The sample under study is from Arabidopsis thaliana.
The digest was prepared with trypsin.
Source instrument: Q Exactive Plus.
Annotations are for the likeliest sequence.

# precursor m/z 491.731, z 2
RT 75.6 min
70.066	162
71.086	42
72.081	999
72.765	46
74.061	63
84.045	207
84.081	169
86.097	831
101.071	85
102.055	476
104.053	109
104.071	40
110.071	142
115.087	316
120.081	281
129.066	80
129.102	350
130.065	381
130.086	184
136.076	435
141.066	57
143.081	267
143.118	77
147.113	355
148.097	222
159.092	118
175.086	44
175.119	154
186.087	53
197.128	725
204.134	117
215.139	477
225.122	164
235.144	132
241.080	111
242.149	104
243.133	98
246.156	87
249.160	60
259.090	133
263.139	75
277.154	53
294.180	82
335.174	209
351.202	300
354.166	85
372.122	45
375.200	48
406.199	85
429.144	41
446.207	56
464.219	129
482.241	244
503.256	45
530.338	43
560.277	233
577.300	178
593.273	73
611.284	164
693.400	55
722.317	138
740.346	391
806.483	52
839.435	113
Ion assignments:
m/z 147.113: y1
m/z 294.180: y2
m/z 351.202: y3
m/z 482.241: y4
m/z 611.284: y5
m/z 243.133: b2
m/z 129.102: y1-H2O
m/z 130.086: y1-NH3
m/z 277.154: y2-NH3
m/z 593.273: y5-H2O
m/z 722.317: y6-H2O
m/z 225.122: b2-H2O
m/z 354.166: b3-H2O
m/z 102.055: a1
m/z 215.139: a2
m/z 84.045: imm(E-H2O)
m/z 84.081: imm(K-NH3)
m/z 86.097: imm(L/I)
m/z 104.053: imm(M)
m/z 120.081: imm(F)
Top hit: ELEEMGFK (99%)
Mods: none
Theoretical neutral mass: 981.4477 Da
Matched intensity: 41%
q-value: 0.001